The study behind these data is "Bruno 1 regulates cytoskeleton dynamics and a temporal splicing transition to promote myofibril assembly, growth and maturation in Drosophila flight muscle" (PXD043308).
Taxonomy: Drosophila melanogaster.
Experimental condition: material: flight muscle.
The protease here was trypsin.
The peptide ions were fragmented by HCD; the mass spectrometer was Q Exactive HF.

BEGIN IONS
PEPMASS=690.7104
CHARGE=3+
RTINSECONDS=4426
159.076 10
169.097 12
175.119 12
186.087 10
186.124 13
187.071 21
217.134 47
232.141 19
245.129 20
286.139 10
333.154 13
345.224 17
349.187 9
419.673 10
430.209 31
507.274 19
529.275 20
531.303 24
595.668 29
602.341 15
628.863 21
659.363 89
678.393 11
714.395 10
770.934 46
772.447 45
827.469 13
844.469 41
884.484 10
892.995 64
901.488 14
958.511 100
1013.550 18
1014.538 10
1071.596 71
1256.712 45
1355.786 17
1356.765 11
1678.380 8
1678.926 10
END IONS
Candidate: ADVPFGQVK(+57.02)LGEIGAWLGR - highly likely, 90%
Modified residues: carbamidomethylation on K9; Calculated monoisotopic mass: 2069.1058 Da; Precursor error: +1.7 ppm; Backbone bonds with an ion: 16 of 18; Measured neutral mass: 2069.109 Da; Order taken from the database: A1-D2, G6-Q7
Labelled peaks:
a2 159.076
y1 175.119
internal GQ 186.087
b2 187.071
internal PF-28 217.134
y2 232.141
internal PF 245.129
b3 286.139
internal FGQ 333.154
y3 345.224
internal PFGQ 430.209
internal PFGQV 529.275
y4 531.303
y16^3+ 595.668
y5 602.341
y11^2+ 628.863
y6 659.363
y12^2+ 678.393
internal PFGQVK(+57.02) 714.395
y14^2+ 770.934
y7 772.447
y15^2+ 844.469
y16-17^2+ 884.484
y16^2+ 892.995
y8 901.488
y9 958.511
y10 1071.596
y11 1256.712
y12 1355.786